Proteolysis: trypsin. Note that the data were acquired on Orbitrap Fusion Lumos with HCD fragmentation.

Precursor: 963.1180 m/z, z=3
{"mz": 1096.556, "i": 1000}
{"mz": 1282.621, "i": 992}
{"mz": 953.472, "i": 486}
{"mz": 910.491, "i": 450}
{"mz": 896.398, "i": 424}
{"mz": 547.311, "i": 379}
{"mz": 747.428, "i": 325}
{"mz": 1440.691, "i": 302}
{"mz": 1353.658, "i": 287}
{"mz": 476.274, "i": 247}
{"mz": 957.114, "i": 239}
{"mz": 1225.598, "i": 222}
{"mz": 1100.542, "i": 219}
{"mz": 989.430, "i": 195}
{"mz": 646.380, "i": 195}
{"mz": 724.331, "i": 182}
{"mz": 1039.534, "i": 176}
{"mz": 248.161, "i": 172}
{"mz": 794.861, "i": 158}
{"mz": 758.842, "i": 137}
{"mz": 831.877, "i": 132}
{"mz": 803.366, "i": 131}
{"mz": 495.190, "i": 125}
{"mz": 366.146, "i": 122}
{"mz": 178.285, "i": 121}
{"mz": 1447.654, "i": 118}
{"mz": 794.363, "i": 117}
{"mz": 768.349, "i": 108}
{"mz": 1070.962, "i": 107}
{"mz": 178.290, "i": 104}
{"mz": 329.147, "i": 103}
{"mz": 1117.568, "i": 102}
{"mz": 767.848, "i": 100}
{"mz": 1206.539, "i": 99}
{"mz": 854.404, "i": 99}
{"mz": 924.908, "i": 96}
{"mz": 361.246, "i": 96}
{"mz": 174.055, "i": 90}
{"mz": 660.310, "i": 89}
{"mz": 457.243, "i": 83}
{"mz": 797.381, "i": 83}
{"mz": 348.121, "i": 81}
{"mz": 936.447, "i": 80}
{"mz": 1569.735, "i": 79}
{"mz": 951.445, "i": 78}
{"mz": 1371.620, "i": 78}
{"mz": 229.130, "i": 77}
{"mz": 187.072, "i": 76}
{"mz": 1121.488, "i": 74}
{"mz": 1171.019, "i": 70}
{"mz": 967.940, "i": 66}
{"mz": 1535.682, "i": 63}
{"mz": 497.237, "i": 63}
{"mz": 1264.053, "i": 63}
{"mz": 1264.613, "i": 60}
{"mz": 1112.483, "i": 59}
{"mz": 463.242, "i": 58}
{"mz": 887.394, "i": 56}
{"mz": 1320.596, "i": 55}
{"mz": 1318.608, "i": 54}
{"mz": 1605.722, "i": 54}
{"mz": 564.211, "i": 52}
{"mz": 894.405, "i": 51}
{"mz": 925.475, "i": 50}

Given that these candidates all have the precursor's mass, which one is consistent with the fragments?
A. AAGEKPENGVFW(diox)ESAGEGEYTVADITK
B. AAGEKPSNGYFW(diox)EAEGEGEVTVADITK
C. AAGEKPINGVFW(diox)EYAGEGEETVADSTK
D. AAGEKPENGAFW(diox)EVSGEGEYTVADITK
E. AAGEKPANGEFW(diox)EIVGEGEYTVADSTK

Select A (AAGEKPENGVFW(diox)ESAGEGEYTVADITK).

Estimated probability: 0.90
Peak identities: y10 at 1096.556, y12 at 1282.621, b10 at 953.472, y8 at 910.491, b17++ at 896.398, y5 at 547.311, y7 at 747.428, y14 at 1440.691, y13 at 1353.658, y4 at 476.274, p-H2O+++ at 957.114, y11 at 1225.598, b11 at 1100.542, b19++ at 989.430, y6 at 646.380, b13++ at 724.331, y9 at 1039.534, y2 at 248.161, b15-H2O++ M+1 at 794.861, b14-H2O++ at 758.842, b16++ at 831.877, b15++ at 803.366, int FW(diox)E at 495.190, int FW(diox) at 366.146, b13 at 1447.654, b15-H2O++ at 794.363, b14++ M+1 at 768.349, b20++ at 1070.962, b4 at 329.147, b14++ at 767.848, b23++ at 1206.539, b9 at 854.404, b18++ at 924.908, y3 at 361.246, b5 at 457.243, b8 at 797.381, int W(diox)E at 348.121, b10-NH3 at 936.447, y15 at 1569.735, int GE at 187.072, b21++ at 1121.488, b22++ at 1171.019, y17++ at 967.940, int PENGV at 497.237, b24++ at 1264.053, y12-H2O at 1264.613, b21-H2O++ at 1112.483, b17-H2O++ at 887.394, b25++ at 1320.596, b12 at 1318.608, b15 at 1605.722, y16++ at 894.405, a10 at 925.475